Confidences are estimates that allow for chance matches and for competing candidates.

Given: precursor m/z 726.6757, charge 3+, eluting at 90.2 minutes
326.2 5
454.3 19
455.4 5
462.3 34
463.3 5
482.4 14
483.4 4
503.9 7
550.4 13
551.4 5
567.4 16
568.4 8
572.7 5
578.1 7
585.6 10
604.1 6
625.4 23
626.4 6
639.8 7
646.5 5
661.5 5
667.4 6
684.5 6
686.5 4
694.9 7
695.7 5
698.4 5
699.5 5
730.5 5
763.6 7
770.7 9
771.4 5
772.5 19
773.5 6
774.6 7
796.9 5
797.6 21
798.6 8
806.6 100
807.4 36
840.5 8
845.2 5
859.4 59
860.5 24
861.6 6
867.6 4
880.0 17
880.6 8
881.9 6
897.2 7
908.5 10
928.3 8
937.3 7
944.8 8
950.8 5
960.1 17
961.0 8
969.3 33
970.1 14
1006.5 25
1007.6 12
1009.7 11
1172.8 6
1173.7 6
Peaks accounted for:
y4	462.3
y5 +Y	625.4
y6 +F	772.5
y7 +S	859.4
y8 +M(ox)	1006.5
y8^2	503.9
y9^2 +Y	585.6
y13^2	806.6
y16^2 +PDI	969.3
b4	454.3
b5 +I	567.4
b8 +PED	908.5
b9 +T	1009.7
b10 +Y	1172.8
y13-H2O^2	797.6
y16-H2O^2	960.1
b5-NH3	550.4
b6-H2O	646.5
a8	880.6
b4 M+1	455.4
y4 M+1	463.3
b5-NH3 M+1	551.4
y5 M+1	626.4
y6 M+1	773.5
y7 M+1	860.5
y8 M+1	1007.6
Interpretation: LKPDIPEDTYM(ox)SFYPMSK 99%
Formula: C99H148N20O31S2
Calculated monoisotopic mass: 2177.0061 Da
Observed mass: 2177.005 Da
Stretches of unproven order: L1-K2, P3-D4, P6-D8, P15-K18

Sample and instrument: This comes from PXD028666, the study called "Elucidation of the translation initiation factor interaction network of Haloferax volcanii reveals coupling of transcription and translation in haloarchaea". Species sampled: Haloferax volcanii. Experimental condition: material: cytoplasmic extract, nickel affinity eluate; extract: His6-tag co-affinity isolation, tryptic digest. For digestion, trypsin was used. Run on LTQ Orbitrap Velos, fragmented with CID. Fragment tolerance: 0.5 m/z.